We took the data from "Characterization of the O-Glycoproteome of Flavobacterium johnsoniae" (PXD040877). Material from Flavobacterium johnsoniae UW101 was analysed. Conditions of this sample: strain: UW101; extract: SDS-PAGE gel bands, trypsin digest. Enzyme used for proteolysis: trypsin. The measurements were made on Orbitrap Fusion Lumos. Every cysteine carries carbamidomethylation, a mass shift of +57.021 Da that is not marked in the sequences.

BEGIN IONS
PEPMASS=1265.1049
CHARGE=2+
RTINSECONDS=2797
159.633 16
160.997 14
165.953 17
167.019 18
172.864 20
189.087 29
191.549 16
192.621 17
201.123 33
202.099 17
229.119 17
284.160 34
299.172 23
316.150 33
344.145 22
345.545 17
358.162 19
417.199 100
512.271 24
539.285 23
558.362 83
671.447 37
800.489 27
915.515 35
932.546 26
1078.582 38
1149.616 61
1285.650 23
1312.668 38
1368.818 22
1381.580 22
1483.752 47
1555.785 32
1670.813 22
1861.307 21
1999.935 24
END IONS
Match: TSLDIDSQDAGNYAYDEIGQLIK (prob. 99%)
Mods: none | Precursor error: +1.3 ppm | Explained intensity: 68% | Bond coverage: 11 of 22 | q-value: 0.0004 | Measured neutral mass: 2528.195 Da | Termini: one end was not made by the enzyme
Peaks accounted for:
m/z 189.087: b2
m/z 201.123: internal SL
m/z 229.119: internal LD
m/z 284.160: b3-18
m/z 299.172: internal IGQ
m/z 316.150: internal SLD
m/z 344.145: internal DID
m/z 358.162: internal DEI
m/z 417.199: b4
m/z 512.271: b5-18
m/z 558.362: y5
m/z 671.447: y6
m/z 800.489: y7
m/z 915.515: y8
m/z 1078.582: y9
m/z 1149.616: y10
m/z 1312.668: y11
m/z 1483.752: y13
m/z 1999.935: y18